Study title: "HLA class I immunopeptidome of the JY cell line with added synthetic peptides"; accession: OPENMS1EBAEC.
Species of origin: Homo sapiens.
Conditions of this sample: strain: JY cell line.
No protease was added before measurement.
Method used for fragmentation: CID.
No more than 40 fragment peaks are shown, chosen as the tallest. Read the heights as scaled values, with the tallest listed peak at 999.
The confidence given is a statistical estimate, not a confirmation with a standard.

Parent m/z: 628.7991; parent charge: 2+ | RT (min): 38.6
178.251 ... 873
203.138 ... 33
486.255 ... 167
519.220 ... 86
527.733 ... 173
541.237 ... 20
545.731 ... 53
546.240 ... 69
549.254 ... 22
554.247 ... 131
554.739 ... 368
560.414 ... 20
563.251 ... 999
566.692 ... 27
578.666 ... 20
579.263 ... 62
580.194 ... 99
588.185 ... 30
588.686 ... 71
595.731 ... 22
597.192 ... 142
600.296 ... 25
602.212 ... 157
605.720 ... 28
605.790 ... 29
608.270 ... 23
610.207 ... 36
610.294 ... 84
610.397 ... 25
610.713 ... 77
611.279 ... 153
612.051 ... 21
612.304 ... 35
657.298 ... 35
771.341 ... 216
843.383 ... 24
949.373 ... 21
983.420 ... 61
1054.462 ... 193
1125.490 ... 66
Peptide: YLHDQNPDAAL
Conf.: confident
Modified residues: none
Molecular formula: C55H81N15O19
Theoretical neutral mass: 1255.5833 Da
Mass error: +0.3 ppm
Intensity explained: 54%
Bonds covered: 6 of 10
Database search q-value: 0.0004
Taxon: Homo sapiens
Observed mass: 1255.584 Da
Order not shown by the fragments: Y1-H3, D4-Q5, P7-D8
Fragment ions: 203.14 -> y2, 486.26 -> y5, 519.22 -> b9-NH3^2, 527.73 -> b9^2, 554.25 -> b10-H2O^2, 554.74 -> b10-NH3^2, 563.25 -> b10^2, 600.30 -> y6, 657.30 -> b5, 771.34 -> b6, 843.38 -> y8, 983.42 -> b8, 1054.46 -> b9, 1125.49 -> b10